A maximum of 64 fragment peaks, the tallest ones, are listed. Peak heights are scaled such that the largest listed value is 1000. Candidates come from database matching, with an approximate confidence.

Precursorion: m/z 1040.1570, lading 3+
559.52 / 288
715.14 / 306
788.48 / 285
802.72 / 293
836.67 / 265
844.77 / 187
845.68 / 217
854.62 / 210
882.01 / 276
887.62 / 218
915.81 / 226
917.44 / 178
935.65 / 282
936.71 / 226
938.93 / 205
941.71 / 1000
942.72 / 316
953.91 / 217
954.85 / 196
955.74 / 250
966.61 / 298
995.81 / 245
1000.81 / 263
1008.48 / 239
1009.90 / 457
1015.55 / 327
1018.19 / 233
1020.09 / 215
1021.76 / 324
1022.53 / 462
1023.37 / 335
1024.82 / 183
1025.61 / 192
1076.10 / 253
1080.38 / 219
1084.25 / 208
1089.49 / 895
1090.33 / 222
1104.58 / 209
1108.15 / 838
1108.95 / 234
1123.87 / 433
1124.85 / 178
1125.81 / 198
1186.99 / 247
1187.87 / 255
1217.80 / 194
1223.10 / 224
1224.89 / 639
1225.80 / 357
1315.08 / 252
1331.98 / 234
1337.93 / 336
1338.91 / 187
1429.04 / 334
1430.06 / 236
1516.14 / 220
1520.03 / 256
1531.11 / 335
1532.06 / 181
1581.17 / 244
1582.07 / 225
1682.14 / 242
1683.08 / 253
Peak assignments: nothing assigned
Interpretation: none found
Measured neutral mass: 3117.449 Da

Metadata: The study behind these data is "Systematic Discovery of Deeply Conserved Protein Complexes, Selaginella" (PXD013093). Source organism: Selaginella moellendorffii. Experimental condition: run type: fraction series; material: green tissue; extract: native protein extract, size exclusion chromatography; fraction: SEC fraction 06. Proteolysis: trypsin. Note that the instrument was Orbitrap Fusion Lumos. Expect fragment mass errors of up to 0.5 m/z.